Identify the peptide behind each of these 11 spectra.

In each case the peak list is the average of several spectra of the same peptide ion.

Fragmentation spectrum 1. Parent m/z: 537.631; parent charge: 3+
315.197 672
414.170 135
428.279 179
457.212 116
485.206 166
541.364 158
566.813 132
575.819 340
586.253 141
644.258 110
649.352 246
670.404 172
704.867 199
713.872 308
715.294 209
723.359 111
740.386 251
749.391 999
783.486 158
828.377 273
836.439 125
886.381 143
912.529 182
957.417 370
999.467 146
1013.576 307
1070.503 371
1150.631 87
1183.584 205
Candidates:
1. IAEFHTELELLPAK (99%)
Fragment annotation:
315.197 672 y3
414.170 135 int(EFH)
428.279 179 y4
457.212 116 ?
485.206 166 int(AEFH)
541.364 158 y5
566.813 132 y10-18^2
575.819 340 y10^2
586.253 141 ?
644.258 110 ?
649.352 246 y11^2
670.404 172 y6
704.867 199 y12-18^2
713.872 308 y12^2
715.294 209 ?
723.359 111 ?
740.386 251 y13-18^2
749.391 999 y13^2
783.486 158 y7
828.377 273 b7
836.439 125 ?
886.381 143 ?
912.529 182 y8
957.417 370 ?
999.467 146 ?
1013.576 307 y9
1070.503 371 b9
1150.631 87 y10
1183.584 205 b10

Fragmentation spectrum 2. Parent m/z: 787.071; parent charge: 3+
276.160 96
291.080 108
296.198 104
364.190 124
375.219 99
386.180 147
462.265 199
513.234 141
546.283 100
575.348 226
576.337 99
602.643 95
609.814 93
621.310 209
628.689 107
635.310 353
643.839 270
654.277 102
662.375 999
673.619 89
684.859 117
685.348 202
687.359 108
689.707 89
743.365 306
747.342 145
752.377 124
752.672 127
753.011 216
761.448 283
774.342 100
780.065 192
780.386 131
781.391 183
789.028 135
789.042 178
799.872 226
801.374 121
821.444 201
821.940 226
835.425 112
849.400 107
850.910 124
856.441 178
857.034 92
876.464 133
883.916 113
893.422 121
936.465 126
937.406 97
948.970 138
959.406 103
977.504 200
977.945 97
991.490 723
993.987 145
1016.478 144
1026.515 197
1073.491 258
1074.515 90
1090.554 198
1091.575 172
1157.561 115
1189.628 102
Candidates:
1. IMKPDGTLC(cam)GPVVDDVSLVSTR (99%)
Fragment annotation:
276.160 96 y2
291.080 108 ?
296.198 104 int(PVV)
364.190 124 ?
375.219 99 ?
386.180 147 ?
462.265 199 y4
513.234 141 ?
546.283 100 ?
575.348 226 y5
576.337 99 ?
602.643 95 ?
609.814 93 ?
621.310 209 ?
628.689 107 ?
635.310 353 b12^2
643.839 270 y12^2
654.277 102 ?
662.375 999 y6
673.619 89 ?
684.859 117 b13^2
685.348 202 ?
687.359 108 ?
689.707 89 ?
743.365 306 b7
747.342 145 ?
752.377 124 y14^2
752.672 127 ?
753.011 216 ?
761.448 283 y7
774.342 100 ?
780.065 192 ?
780.386 131 ?
781.391 183 prec-17^3
789.028 135 ?
789.042 178 ?
799.872 226 b15^2
801.374 121 ?
821.444 201 ?
821.940 226 ?
835.425 112 ?
849.400 107 b16^2
850.910 124 y16-17^2
856.441 178 b8
857.034 92 ?
876.464 133 y8
883.916 113 b17-18^2
893.422 121 ?
936.465 126 y18-18^2
937.406 97 ?
948.970 138 ?
959.406 103 ?
977.504 200 ?
977.945 97 ?
991.490 723 y9
993.987 145 y19^2
1016.478 144 b9
1026.515 197 ?
1073.491 258 b10
1074.515 90 ?
1090.554 198 y10
1091.575 172 y10 M+1
1157.561 115 ?
1189.628 102 y11

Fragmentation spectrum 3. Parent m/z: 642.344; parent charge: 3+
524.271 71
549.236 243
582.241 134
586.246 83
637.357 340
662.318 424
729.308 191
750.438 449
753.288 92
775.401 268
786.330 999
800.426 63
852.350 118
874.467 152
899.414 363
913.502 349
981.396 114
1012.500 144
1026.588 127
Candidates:
1. IPNLAQIYLIGFYDER (90%)
Fragment annotation:
524.271 71 int(PNLAQ)
549.236 243 ?
582.241 134 y4
586.246 83 ?
637.357 340 b6
662.318 424 ?
729.308 191 y5
750.438 449 b7
753.288 92 ?
775.401 268 ?
786.330 999 y6
800.426 63 ?
852.350 118 ?
874.467 152 ?
899.414 363 y7
913.502 349 b8
981.396 114 ?
1012.500 144 y8
1026.588 127 b9

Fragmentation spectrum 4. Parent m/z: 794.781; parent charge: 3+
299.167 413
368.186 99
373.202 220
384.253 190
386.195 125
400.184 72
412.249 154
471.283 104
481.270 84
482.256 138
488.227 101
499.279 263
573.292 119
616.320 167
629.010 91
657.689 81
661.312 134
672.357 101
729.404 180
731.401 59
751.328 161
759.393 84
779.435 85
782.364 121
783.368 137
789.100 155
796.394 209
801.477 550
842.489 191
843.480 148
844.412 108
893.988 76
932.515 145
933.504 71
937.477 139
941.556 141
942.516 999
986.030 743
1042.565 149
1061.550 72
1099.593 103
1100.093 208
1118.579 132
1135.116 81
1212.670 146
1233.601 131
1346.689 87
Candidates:
1. LANLSPTQVFVGDVVLLKDPEK (99%)
Fragment annotation:
299.167 413 b3
368.186 99 ?
373.202 220 y3
384.253 190 a4
386.195 125 int(ANLS)
400.184 72 ?
412.249 154 b4
471.283 104 y8^2
481.270 84 b5-18
482.256 138 b5-17
488.227 101 y4
499.279 263 b5
573.292 119 int(PTQVF)
616.320 167 y5
629.010 91 ?
657.689 81 ?
661.312 134 ?
672.357 101 int(PTQVFV)
729.404 180 y6
731.401 59 ?
751.328 161 ?
759.393 84 ?
779.435 85 y14^2
782.364 121 ?
783.368 137 ?
789.100 155 prec-17^3
796.394 209 ?
801.477 550 ?
842.489 191 y7
843.480 148 y7 M+1
844.412 108 ?
893.988 76 y16^2
932.515 145 ?
933.504 71 y17-18^2
937.477 139 ?
941.556 141 y8
942.516 999 y17^2
986.030 743 y18^2
1042.565 149 y19^2
1061.550 72 ?
1099.593 103 y20^2
1100.093 208 y20^2 M+1
1118.579 132 ?
1135.116 81 y21^2
1212.670 146 y11
1233.601 131 ?
1346.689 87 ?

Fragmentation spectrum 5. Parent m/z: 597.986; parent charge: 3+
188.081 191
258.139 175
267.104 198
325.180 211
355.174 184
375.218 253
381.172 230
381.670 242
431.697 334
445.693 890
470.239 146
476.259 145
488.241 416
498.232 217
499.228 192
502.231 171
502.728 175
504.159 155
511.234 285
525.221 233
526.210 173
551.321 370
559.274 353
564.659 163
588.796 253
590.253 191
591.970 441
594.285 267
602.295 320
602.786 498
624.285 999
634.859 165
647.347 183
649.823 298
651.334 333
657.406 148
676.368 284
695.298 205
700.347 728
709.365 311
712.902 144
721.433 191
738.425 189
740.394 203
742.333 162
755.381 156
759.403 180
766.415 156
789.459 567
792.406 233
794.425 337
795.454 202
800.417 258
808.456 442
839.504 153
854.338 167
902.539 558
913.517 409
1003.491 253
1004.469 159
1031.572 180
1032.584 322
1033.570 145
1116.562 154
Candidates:
1. HAC(cam)GVVHEILSLTVEK (99%)
Fragment annotation:
188.081 191 ?
258.139 175 y2-18
267.104 198 int(HE)
325.180 211 ?
355.174 184 ?
375.218 253 y3
381.172 230 b7^2
381.670 242 ?
431.697 334 ?
445.693 890 b8^2
470.239 146 ?
476.259 145 y4
488.241 416 ?
498.232 217 ?
499.228 192 ?
502.231 171 b9^2
502.728 175 b9^2 M+1
504.159 155 ?
511.234 285 ?
525.221 233 b5
526.210 173 ?
551.321 370 ?
559.274 353 ?
564.659 163 ?
588.796 253 ?
590.253 191 ?
591.970 441 prec-18^3
594.285 267 ?
602.295 320 b11^2
602.786 498 ?
624.285 999 b6
634.859 165 ?
647.347 183 ?
649.823 298 b12-18^2
651.334 333 ?
657.406 148 ?
676.368 284 y6
695.298 205 ?
700.347 728 b13-18^2
709.365 311 b13^2
712.902 144 ?
721.433 191 ?
738.425 189 ?
740.394 203 ?
742.333 162 ?
755.381 156 ?
759.403 180 ?
766.415 156 ?
789.459 567 y7
792.406 233 y14^2
794.425 337 ?
795.454 202 ?
800.417 258 ?
808.456 442 ?
839.504 153 ?
854.338 167 ?
902.539 558 y8
913.517 409 ?
1003.491 253 b9
1004.469 159 ?
1031.572 180 y9
1032.584 322 ?
1033.570 145 ?
1116.562 154 b10

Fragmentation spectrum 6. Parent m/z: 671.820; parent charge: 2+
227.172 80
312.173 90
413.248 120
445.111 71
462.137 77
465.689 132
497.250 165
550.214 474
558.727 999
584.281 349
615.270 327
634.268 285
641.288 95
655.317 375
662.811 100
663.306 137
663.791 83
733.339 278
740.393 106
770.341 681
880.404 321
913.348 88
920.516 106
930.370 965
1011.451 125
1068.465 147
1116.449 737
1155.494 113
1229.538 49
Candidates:
1. IIWC(cam)DASGQHR (99%)
Fragment annotation:
227.172 80 b2
312.173 90 y2
413.248 120 b3
445.111 71 ?
462.137 77 int(WC(cam)D)
465.689 132 y8^2
497.250 165 y4
550.214 474 y9-17^2
558.727 999 y9^2
584.281 349 y5
615.270 327 y10^2
634.268 285 ?
641.288 95 ?
655.317 375 y6
662.811 100 ?
663.306 137 ?
663.791 83 ?
733.339 278 ?
740.393 106 ?
770.341 681 y7
880.404 321 ?
913.348 88 y8-17
920.516 106 ?
930.370 965 y8
1011.451 125 ?
1068.465 147 ?
1116.449 737 y9
1155.494 113 ?
1229.538 49 y10

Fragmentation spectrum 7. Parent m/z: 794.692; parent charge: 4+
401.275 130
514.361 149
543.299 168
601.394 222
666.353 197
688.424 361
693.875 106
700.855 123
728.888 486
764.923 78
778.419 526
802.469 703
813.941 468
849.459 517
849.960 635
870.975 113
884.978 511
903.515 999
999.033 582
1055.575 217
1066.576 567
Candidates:
1. IILTGEHAVVHGSAAVAAAIDLYTNSSLLLR (90%)
Fragment annotation:
401.275 130 ?
514.361 149 y4
543.299 168 ?
601.394 222 y5
666.353 197 b21^3
688.424 361 y6
693.875 106 ?
700.855 123 ?
728.888 486 b15^2
764.923 78 ?
778.419 526 b16^2
802.469 703 y7
813.941 468 b17^2
849.459 517 b18^2
849.960 635 b18^2 M+1
870.975 113 ?
884.978 511 b19^2
903.515 999 y8
999.033 582 b21^2
1055.575 217 b22^2
1066.576 567 y9

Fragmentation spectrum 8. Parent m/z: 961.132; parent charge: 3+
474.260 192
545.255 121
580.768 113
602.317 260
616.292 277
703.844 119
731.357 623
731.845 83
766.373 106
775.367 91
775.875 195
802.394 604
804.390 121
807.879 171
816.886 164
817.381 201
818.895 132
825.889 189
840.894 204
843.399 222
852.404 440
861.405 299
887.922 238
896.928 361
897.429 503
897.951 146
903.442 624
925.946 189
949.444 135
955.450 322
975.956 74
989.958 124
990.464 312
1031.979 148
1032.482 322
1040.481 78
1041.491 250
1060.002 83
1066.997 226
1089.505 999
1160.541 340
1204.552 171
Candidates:
1. LDASAAVHPLLSDDGSTAAGETAEQLDAR (90%)
Fragment annotation:
474.260 192 y4
545.255 121 y10^2
580.768 113 y11^2
602.317 260 y5
616.292 277 y12^2
703.844 119 ?
731.357 623 y6
731.845 83 b15^2
766.373 106 ?
775.367 91 b16^2
775.875 195 ?
802.394 604 y7
804.390 121 ?
807.879 171 ?
816.886 164 b17-18^2
817.381 201 b17-18^2 M+1
818.895 132 ?
825.889 189 b17^2
840.894 204 ?
843.399 222 ?
852.404 440 b18-18^2
861.405 299 b18^2
887.922 238 b19-18^2
896.928 361 b19^2
897.429 503 b19^2 M+1
897.951 146 ?
903.442 624 y8
925.946 189 ?
949.444 135 ?
955.450 322 prec-17^3
975.956 74 ?
989.958 124 b21^2
990.464 312 ?
1031.979 148 ?
1032.482 322 y9
1040.481 78 b22^2
1041.491 250 ?
1060.002 83 ?
1066.997 226 b23-18^2
1089.505 999 y10
1160.541 340 y11
1204.552 171 b25^2

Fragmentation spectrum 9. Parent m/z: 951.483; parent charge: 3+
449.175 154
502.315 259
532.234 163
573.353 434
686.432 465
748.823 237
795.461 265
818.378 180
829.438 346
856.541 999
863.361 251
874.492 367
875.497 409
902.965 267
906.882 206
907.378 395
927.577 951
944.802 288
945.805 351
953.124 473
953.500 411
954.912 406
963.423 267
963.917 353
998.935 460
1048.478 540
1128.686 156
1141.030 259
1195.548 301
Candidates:
1. KAPYEDSSGIFWDNDSLAGLLAIELK (90%)
Fragment annotation:
449.175 154 int(FWD)
502.315 259 y4
532.234 163 ?
573.353 434 y5
686.432 465 y6
748.823 237 b13^2
795.461 265 ?
818.378 180 ?
829.438 346 y15^2
856.541 999 y8
863.361 251 b15^2
874.492 367 ?
875.497 409 ?
902.965 267 y16^2
906.882 206 b16^2
907.378 395 b16^2 M+1
927.577 951 y9
944.802 288 ?
945.805 351 prec-17^3
953.124 473 ?
953.500 411 ?
954.912 406 b17-17^2
963.423 267 b17^2
963.917 353 b17^2 M+1
998.935 460 b18^2
1048.478 540 b10
1128.686 156 ?
1141.030 259 ?
1195.548 301 b11

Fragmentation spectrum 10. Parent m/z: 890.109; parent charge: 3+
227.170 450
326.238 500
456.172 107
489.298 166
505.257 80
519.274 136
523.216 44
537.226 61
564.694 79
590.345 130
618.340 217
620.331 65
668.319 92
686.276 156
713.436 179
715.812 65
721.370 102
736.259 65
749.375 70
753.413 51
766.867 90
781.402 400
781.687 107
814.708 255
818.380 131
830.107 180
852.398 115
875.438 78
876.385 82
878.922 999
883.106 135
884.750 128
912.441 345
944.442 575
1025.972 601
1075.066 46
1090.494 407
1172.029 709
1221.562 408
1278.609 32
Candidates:
1. ILVYEYMPQGALSQHLFEWSEK (90%)
Fragment annotation:
227.170 450 b2
326.238 500 b3
456.172 107 int(YEY)
489.298 166 b4
505.257 80 int(LVYE)
519.274 136 ?
523.216 44 ?
537.226 61 ?
564.694 79 ?
590.345 130 a5
618.340 217 b5
620.331 65 ?
668.319 92 ?
686.276 156 ?
713.436 179 ?
715.812 65 ?
721.370 102 ?
736.259 65 ?
749.375 70 ?
753.413 51 a6
766.867 90 ?
781.402 400 b6
781.687 107 y19^3
814.708 255 y20^3
818.380 131 ?
830.107 180 ?
852.398 115 y21^3
875.438 78 ?
876.385 82 ?
878.922 999 y15^2
883.106 135 ?
884.750 128 ?
912.441 345 b7
944.442 575 y16^2
1025.972 601 y17^2
1075.066 46 ?
1090.494 407 y18^2
1172.029 709 y19^2
1221.562 408 y20^2
1278.609 32 ?

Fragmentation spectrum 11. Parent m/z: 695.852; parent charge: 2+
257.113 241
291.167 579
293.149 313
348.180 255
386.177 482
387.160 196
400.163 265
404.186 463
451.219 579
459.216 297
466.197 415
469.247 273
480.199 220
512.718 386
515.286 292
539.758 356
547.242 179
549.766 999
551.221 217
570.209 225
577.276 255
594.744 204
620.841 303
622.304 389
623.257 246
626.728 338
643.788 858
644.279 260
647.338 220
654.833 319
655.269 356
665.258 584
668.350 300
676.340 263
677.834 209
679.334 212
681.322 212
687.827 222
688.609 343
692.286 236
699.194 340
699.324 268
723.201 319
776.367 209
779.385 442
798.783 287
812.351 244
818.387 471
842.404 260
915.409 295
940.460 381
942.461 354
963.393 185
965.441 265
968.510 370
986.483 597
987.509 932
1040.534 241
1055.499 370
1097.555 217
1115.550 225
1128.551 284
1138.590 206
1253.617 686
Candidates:
1. HDVVIQSYTGSGK (99%)
Fragment annotation:
257.113 241 ?
291.167 579 y3
293.149 313 ?
348.180 255 y4
386.177 482 ?
387.160 196 ?
400.163 265 ?
404.186 463 ?
451.219 579 b4
459.216 297 ?
466.197 415 ?
469.247 273 ?
480.199 220 ?
512.718 386 ?
515.286 292 ?
539.758 356 ?
547.242 179 ?
549.766 999 ?
551.221 217 ?
570.209 225 ?
577.276 255 ?
594.744 204 ?
620.841 303 ?
622.304 389 ?
623.257 246 ?
626.728 338 ?
643.788 858 ?
644.279 260 ?
647.338 220 ?
654.833 319 ?
655.269 356 ?
665.258 584 ?
668.350 300 ?
676.340 263 ?
677.834 209 ?
679.334 212 ?
681.322 212 y7-18
687.827 222 ?
688.609 343 ?
692.286 236 ?
699.194 340 ?
699.324 268 y7
723.201 319 ?
776.367 209 ?
779.385 442 b7
798.783 287 ?
812.351 244 ?
818.387 471 ?
842.404 260 ?
915.409 295 ?
940.460 381 y9
942.461 354 b8
963.393 185 ?
965.441 265 ?
968.510 370 ?
986.483 597 ?
987.509 932 ?
1040.534 241 ?
1055.499 370 ?
1097.555 217 ?
1115.550 225 ?
1128.551 284 ?
1138.590 206 y11
1253.617 686 y12

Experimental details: Source organism: Zea mays. Which fragmentation method? CID.